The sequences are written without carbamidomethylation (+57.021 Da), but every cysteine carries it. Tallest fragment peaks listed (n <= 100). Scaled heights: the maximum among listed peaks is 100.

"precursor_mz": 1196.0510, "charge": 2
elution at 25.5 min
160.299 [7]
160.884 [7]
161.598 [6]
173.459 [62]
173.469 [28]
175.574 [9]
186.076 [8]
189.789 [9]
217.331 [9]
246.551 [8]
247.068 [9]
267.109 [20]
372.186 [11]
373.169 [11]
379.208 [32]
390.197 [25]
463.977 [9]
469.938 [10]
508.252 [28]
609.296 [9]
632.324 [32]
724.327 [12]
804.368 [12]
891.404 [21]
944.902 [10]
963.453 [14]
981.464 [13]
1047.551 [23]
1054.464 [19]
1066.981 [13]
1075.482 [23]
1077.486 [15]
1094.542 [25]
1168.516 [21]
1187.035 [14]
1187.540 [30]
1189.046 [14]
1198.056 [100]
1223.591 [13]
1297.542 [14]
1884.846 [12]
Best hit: IQHETDKEIENYSGDELQDK 99%
Formula: C100H155N27O41 | Calculated mass: 2390.0874 Da | Intensity explained: 55% | Measured neutral mass: 2390.087 Da | Residues the ladder does not order: I1-Q2, K7-E8, G14-D15, Q18-K20
Annotation:
internal-HE 267.109
y3-H2O 372.186
y3-NH3 373.169
b3 379.208
y3 390.197
b4 508.252
b5 609.296
y5 632.324
b6 724.327
y7 804.368
y8 891.404
b16^2+ 944.902
b8-H2O 963.453
b8 981.464
y9 1054.464
y18-NH3^2+ 1066.981
y18^2+ 1075.482
b9 1094.542
y10 1168.516
parent-H2O^2+ 1187.035
parent-NH3^2+ 1187.540
b10 1223.591
y11 1297.542

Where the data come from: Digestion: trypsin. Acquisition: HCD on Orbitrap Fusion.